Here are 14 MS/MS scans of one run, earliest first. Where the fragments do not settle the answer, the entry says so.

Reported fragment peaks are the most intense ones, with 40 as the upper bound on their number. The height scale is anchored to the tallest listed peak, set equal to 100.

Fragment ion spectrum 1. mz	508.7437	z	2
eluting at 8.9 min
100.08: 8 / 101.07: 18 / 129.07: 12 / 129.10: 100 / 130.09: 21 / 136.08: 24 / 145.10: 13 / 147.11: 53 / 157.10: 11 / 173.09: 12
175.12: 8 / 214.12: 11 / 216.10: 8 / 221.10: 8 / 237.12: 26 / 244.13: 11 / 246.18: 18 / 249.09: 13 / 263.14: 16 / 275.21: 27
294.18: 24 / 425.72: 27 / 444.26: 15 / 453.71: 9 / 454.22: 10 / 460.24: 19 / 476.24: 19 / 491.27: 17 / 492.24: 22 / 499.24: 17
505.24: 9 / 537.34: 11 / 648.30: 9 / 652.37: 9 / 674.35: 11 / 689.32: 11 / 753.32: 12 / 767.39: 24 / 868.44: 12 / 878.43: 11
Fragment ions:
147.11 → y1
275.21 → y2
537.34 → y4
652.37 → y5
767.39 → y6
868.44 → y7
249.09 → b2
129.10 → y1-H2O
130.09 → y1-NH3
425.72 → y7-H2O 2+
221.10 → a2
476.24 → precursor-CH4SO 2+
499.24 → precursor-H2O 2+
136.08 → Imm-Y
Candidate: M[Oxidation]TDDYVKK isolated at M+1
ID confidence: 99%

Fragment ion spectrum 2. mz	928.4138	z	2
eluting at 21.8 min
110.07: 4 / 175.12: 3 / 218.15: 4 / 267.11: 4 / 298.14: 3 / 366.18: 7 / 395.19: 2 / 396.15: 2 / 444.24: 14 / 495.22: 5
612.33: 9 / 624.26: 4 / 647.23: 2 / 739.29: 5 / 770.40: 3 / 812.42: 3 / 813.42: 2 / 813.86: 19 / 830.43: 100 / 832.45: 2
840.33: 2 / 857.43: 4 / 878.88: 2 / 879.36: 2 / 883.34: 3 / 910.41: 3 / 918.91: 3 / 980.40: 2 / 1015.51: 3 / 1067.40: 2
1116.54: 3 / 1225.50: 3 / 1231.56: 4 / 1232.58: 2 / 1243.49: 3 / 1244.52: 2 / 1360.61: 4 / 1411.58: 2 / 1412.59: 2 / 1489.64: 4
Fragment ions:
218.15 → y2
444.24 → y4
612.33 → y6
770.40 → y8
857.43 → y9
1015.51 → y11
1116.54 → y12
1231.56 → y13
1360.61 → y14
1489.64 → y15
813.86 → y16 2+
366.18 → b3
495.22 → b4
624.26 → b5
739.29 → b6
840.33 → b7
1243.49 → b12
1411.58 → b14
980.40 → b9-H2O
1225.50 → b12-H2O
918.91 → precursor-H2O 2+
267.11 → internal EH
298.14 → internal APE
395.19 → internal PAPE
396.15 → internal EHE
110.07 → Imm-H
1412.59 → b14 13C
Candidate: VEHEEDTSASGTPAPEAK isolated at M+1
ID confidence: 90%

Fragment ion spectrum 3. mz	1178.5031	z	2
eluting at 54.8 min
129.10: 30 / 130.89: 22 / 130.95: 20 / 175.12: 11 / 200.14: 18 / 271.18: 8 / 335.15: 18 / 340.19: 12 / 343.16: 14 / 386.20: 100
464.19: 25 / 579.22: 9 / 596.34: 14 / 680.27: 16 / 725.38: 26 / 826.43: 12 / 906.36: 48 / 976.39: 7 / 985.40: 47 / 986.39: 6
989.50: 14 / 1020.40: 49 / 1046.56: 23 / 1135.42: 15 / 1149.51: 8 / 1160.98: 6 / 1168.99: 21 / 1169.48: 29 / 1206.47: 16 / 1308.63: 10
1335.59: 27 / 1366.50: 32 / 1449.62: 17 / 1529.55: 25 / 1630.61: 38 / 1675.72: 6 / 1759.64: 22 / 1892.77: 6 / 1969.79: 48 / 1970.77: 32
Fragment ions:
175.12 → y1
335.15 → y2
464.19 → y3
579.22 → y4
680.27 → y5
906.36 → y7
1020.40 → y8
1135.42 → y9
1206.47 → y10
1366.50 → y11
1529.55 → y12
1630.61 → y13
1759.64 → y14
1969.79 → y16
985.40 → y16 2+
200.14 → b2
271.18 → b3
386.20 → b4
596.34 → b6
725.38 → b7
826.43 → b8
989.50 → b9
1149.51 → b10
1335.59 → b12
1449.62 → b13
1675.72 → b15
976.39 → y16-H2O 2+
1168.99 → precursor-H2O 2+
1169.48 → precursor-NH3 2+
340.19 → internal PLE
Candidate: AKADPLETYC[Carbamidomethyl]ADNPETDEC[Carbamidomethyl]R isolated at M+1
ID confidence: 99%

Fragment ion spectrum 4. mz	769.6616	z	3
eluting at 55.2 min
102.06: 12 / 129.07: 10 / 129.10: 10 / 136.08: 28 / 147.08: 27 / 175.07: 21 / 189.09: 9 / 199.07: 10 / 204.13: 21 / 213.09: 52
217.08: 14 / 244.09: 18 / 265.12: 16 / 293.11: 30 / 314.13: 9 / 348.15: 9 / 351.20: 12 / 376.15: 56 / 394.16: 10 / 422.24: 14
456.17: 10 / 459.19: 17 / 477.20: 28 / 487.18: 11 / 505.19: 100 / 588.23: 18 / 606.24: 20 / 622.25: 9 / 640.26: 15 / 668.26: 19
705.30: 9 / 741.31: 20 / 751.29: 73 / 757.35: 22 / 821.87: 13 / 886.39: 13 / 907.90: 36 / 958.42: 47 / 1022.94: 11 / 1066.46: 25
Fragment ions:
204.13 → y2
351.20 → y3
422.24 → y4
757.35 → y7
886.39 → y8
821.87 → y14 2+
907.90 → y16 2+
958.42 → y17 2+
1022.94 → y18 2+
1066.46 → y19 2+
175.07 → b2
129.10 → y1-H2O
244.09 → b3-H2O
588.23 → b11-H2O 2+
147.08 → a2
102.06 → Imm-E
136.08 → Imm-Y
Candidate: SSSETGDEERDQVEGYDAFGK isolated at M+1
ID confidence: 99%

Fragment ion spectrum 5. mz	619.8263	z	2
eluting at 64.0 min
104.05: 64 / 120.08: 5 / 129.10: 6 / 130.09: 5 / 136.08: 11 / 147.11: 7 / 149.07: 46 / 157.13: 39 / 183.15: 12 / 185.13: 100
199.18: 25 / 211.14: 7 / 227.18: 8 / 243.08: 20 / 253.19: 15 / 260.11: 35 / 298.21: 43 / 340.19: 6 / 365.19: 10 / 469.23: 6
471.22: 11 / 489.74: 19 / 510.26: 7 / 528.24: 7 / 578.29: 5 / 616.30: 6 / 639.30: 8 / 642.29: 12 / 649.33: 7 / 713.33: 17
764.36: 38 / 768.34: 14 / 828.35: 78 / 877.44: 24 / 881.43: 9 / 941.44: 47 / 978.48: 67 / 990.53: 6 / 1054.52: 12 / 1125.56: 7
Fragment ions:
147.11 → y1
365.19 → y3
528.24 → y4
642.29 → y5
713.33 → y6
828.35 → y7
941.44 → y8
471.22 → y8 2+
1054.52 → y9
1125.56 → y10
185.13 → b2
298.21 → b3
129.10 → y1-H2O
130.09 → y1-NH3
578.29 → y5-CH4SO
649.33 → y6-CH4SO
764.36 → y7-CH4SO
877.44 → y8-CH4SO
990.53 → y9-CH4SO
157.13 → a2
199.18 → internal IL-CO
227.18 → internal IL
104.05 → Imm-M
136.08 → Imm-Y
Candidate: IAILN[Deamidated]ANYM[Oxidation]AK
ID confidence: 99%

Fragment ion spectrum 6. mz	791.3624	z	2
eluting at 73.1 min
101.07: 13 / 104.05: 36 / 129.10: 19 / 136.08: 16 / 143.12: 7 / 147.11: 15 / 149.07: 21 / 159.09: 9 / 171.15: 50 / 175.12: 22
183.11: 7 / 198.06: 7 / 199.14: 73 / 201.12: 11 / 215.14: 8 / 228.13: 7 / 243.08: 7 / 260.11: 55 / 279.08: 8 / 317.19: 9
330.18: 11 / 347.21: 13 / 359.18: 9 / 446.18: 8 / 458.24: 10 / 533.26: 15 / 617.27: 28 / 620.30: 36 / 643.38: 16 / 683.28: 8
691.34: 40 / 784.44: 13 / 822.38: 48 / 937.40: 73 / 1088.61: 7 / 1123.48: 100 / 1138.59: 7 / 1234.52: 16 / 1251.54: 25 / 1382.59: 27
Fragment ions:
175.12 → y1
317.19 → y3
533.26 → y5
620.30 → y6
691.34 → y7
822.38 → y8
937.40 → y9
1123.48 → y10
1251.54 → y11
1382.59 → y12
199.14 → b2
330.18 → b3
458.24 → b4
1234.52 → y11-NH3
617.27 → y11-H2O 2+
683.28 → y12-NH3 2+
171.15 → a2
260.11 → internal MQ
359.18 → internal VMQ
446.18 → internal MQW
101.07 → Imm-Q
104.05 → Imm-M
159.09 → Imm-W
Candidate: VVMQWDMASSEAAR isolated at M+1
ID confidence: 99%

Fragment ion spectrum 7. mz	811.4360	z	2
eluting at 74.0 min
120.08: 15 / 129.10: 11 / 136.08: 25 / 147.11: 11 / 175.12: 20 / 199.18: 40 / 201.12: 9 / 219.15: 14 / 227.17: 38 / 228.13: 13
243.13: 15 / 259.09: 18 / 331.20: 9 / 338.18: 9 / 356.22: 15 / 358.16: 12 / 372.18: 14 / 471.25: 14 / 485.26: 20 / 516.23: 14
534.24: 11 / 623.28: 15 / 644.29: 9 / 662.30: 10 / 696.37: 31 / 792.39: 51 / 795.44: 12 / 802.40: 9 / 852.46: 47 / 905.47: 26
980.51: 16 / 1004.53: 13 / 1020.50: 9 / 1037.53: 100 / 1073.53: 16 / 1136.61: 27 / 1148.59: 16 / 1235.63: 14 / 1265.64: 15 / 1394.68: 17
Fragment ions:
175.12 → y1
338.18 → y2
696.37 → y6
795.44 → y7
852.46 → y8
980.51 → y9
1037.53 → y10
1136.61 → y11
1265.64 → y12
1394.68 → y13
227.17 → b2
356.22 → b3
485.26 → b4
1020.50 → y10-NH3
199.18 → a2
201.12 → internal TV
243.13 → internal LE
259.09 → internal EE
358.16 → internal EEV
372.18 → internal LEE
136.08 → Imm-Y
Candidate: ILEEVGQGVSATVYR isolated at M+1
ID confidence: 99%

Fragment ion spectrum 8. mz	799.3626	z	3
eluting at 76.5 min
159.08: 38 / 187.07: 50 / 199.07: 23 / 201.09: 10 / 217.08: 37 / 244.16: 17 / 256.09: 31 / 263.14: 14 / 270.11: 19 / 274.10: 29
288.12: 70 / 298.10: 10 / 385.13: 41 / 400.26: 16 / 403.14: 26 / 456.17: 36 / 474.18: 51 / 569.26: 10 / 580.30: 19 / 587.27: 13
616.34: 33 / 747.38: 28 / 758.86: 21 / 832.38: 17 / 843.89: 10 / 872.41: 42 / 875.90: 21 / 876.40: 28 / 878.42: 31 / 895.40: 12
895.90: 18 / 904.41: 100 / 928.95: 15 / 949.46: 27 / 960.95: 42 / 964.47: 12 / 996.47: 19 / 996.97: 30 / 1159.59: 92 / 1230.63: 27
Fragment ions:
244.16 → y2
400.26 → y3
616.34 → y5
747.38 → y6
878.42 → y7
949.46 → y8
1159.59 → y10
580.30 → y10 2+
1230.63 → y11
758.86 → y14 2+
832.38 → y15 2+
875.90 → y16 2+
904.41 → y17 2+
960.95 → y18 2+
996.47 → y19 2+
187.07 → b2
274.10 → b3
403.14 → b4
474.18 → b5
587.27 → b6
843.89 → y16-CH4SO 2+
872.41 → y17-CH4SO 2+
895.40 → y17-H2O 2+
895.90 → y17-NH3 2+
928.95 → y18-CH4SO 2+
964.47 → y19-CH4SO 2+
256.09 → b3-H2O
385.13 → b4-H2O
456.17 → b5-H2O
569.26 → b6-H2O
159.08 → a2
199.07 → internal SE-H2O
201.09 → internal EA
217.08 → internal SE
270.11 → internal ASE-H2O
288.12 → internal ASE
876.40 → y16 2+ 13C
996.97 → y19 2+ 13C
Candidate: DASEALGSM[Oxidation]GNDAPLAMMSERPK isolated at M+2
ID confidence: 99%

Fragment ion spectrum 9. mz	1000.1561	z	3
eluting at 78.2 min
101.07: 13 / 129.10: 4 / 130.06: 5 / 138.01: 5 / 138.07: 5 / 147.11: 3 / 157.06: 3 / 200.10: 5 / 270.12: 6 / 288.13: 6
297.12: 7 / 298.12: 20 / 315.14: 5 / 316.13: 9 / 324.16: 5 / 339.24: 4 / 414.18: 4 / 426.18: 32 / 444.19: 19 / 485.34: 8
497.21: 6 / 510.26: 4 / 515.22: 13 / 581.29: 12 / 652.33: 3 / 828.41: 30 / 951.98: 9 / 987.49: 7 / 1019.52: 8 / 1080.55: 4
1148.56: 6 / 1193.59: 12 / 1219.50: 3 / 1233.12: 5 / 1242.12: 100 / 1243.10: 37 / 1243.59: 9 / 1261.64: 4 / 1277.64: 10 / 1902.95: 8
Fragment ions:
147.11 → y1
485.34 → y4
1019.52 → y9
510.26 → y9 2+
1148.56 → y10
1261.64 → y11
1902.95 → y17
951.98 → y17 2+
987.49 → y18 2+
1080.55 → y20 2+
1193.59 → y22 2+
1242.12 → y23 2+
1277.64 → y24 2+
316.13 → b2
444.19 → b3
515.22 → b4
129.10 → y1-H2O
1233.12 → y23-H2O 2+
298.12 → b2-H2O
426.18 → b3-H2O
497.21 → b4-H2O
288.13 → a2
200.10 → internal QA
315.14 → internal WQ
324.16 → internal PPE
339.24 → internal PLK
581.29 → internal PPESVA
101.07 → Imm-Q
Candidate: EWQAPPESVAPENSTLLEGSC[Carbamidomethyl]ETPLKK isolated at M+1
ID confidence: 90%

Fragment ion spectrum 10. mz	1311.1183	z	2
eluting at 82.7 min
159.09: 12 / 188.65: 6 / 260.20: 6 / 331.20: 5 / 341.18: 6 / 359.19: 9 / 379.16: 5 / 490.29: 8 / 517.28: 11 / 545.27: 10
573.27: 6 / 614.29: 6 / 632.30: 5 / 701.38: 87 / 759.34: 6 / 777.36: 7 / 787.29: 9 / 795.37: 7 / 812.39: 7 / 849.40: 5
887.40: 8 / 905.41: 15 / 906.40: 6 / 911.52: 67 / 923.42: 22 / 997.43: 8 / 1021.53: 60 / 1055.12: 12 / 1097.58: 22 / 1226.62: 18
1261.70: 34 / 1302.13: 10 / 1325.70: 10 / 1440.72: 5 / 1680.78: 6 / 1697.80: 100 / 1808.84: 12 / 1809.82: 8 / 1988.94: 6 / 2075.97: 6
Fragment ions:
260.20 → y2
490.29 → y4
701.38 → y6
911.52 → y8
1097.58 → y10
1226.62 → y11
1325.70 → y12
1440.72 → y13
1697.80 → y15
849.40 → y15 2+
1988.94 → y17
2075.97 → y18
545.27 → b5
632.30 → b6
795.37 → b7
923.42 → b8
1680.78 → y15-NH3
1808.84 → y16-NH3
614.29 → b6-H2O
777.36 → b7-H2O
905.41 → b8-H2O
906.40 → b8-NH3
517.28 → a5
359.19 → internal STGL
379.16 → internal SYQ
159.09 → Imm-W
Candidate: WSTGLSYQPC[Carbamidomethyl]DVEGEPLPNTELK isolated at M+1
ID confidence: 99%

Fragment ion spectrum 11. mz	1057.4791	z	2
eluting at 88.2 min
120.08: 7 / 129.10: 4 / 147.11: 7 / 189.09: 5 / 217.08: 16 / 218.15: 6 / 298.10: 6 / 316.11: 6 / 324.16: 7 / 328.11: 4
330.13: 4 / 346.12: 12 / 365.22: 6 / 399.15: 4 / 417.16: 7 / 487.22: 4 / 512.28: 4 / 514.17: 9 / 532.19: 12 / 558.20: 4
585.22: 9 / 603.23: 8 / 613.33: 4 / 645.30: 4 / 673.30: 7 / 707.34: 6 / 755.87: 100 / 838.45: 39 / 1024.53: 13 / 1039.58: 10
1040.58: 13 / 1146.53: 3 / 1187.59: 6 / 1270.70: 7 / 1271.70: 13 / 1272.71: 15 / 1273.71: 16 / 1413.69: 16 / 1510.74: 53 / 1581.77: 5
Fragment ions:
147.11 → y1
218.15 → y2
365.22 → y3
512.28 → y4
613.33 → y5
838.45 → y7
1024.53 → y8
1187.59 → y9
1413.69 → y11
707.34 → y11 2+
1510.74 → y12
755.87 → y12 2+
1581.77 → y13
217.08 → b2
346.12 → b3
417.16 → b4
532.19 → b5
603.23 → b6
129.10 → y1-H2O
328.11 → b3-H2O
399.15 → b4-H2O
514.17 → b5-H2O
585.22 → b6-H2O
189.09 → a2
298.10 → internal EAD-H2O
316.11 → internal EAD
324.16 → internal PPE
330.13 → internal EEA
487.22 → internal PPEY
673.30 → internal PPEYW
120.08 → Imm-F
Candidate: SEEADAPPEYWPQTFFAK isolated at M+1
ID confidence: 99%

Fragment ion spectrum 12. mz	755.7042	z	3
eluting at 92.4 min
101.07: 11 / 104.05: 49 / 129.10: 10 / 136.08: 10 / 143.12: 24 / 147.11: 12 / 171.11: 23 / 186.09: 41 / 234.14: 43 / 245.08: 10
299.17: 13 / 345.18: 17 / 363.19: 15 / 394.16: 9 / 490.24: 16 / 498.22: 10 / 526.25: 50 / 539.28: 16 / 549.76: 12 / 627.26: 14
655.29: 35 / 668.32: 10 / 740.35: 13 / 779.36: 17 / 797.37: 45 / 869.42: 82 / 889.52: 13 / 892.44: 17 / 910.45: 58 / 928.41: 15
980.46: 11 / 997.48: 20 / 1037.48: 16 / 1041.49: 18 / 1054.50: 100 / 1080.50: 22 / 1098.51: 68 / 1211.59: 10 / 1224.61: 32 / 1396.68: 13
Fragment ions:
147.11 → y1
234.14 → y2
363.19 → y3
526.25 → y4
655.29 → y5
869.42 → y7
997.48 → y8
1054.50 → y9
1224.61 → y11
171.11 → b2
539.28 → b6
668.32 → b7
797.37 → b8
910.45 → b9
1041.49 → b10
1098.51 → b11
1211.59 → b12
1396.68 → b14
129.10 → y1-H2O
345.18 → y3-H2O
980.46 → y8-NH3
490.24 → y8-H2O 2+
1037.48 → y9-NH3
779.36 → b8-H2O
892.44 → b9-H2O
1080.50 → b11-H2O
143.12 → a2
186.09 → internal GQ
299.17 → internal LGQ
394.16 → internal TEY
498.22 → internal PN[Deamidated]GVE
627.26 → internal PN[Deamidated]GVEE
101.07 → Imm-Q
104.05 → Imm-M
136.08 → Imm-Y
Candidate: LGPN[Deamidated]GVEEIMGLGQITEYESK
ID confidence: 95%

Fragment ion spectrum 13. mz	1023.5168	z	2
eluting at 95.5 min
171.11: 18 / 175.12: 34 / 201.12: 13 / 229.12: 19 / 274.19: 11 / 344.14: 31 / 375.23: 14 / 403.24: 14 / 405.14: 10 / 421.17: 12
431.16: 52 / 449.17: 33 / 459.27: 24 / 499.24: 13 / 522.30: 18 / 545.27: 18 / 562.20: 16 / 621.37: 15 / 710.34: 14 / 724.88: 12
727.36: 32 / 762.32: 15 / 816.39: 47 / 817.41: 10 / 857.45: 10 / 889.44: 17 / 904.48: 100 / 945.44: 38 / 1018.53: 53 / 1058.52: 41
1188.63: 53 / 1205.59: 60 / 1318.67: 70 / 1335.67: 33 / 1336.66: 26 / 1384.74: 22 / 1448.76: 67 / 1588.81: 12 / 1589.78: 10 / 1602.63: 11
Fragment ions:
175.12 → y1
459.27 → y4
816.39 → y8
945.44 → y9
1058.52 → y10
1205.59 → y11
1318.67 → y12
1588.81 → y15
229.12 → b2
344.14 → b3
727.36 → b7
710.34 → b7-NH3
201.12 → a2
Candidate: DLDLGNVLFLEGGQDGNLR isolated at M+1
ID confidence: 98%

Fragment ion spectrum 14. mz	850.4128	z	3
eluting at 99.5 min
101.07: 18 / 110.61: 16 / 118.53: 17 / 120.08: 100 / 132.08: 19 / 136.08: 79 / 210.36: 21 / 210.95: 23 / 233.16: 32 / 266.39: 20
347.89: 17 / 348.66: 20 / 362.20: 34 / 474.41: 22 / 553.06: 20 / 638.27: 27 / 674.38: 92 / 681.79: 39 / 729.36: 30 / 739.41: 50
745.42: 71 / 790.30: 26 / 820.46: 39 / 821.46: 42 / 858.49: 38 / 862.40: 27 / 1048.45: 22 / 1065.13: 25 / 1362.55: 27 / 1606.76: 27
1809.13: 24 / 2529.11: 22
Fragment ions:
362.20 → y4
674.38 → y8
745.42 → y9
858.49 → y10
862.40 → b9
1048.45 → b11
1362.55 → b15-H2O
120.08 → Imm-F
136.08 → Imm-Y
Candidate: SPGTAYVEGDASSASYFLAGAAITGGK isolated at M+1
ID confidence: 60%

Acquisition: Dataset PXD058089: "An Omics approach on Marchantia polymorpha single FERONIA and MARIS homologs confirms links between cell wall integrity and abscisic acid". Biological source: Marchantia polymorpha. The sample: run type: fraction series; material: thallus with rhizoids; pooled conditions: Tak-1, Tak-2, Mpfer-1, Mpmri-1; extract: strong cation exchange fractionation; fraction: SCX fraction 5. The proteins underwent trypsin digestion. Instrument: Q Exactive Plus, HCD.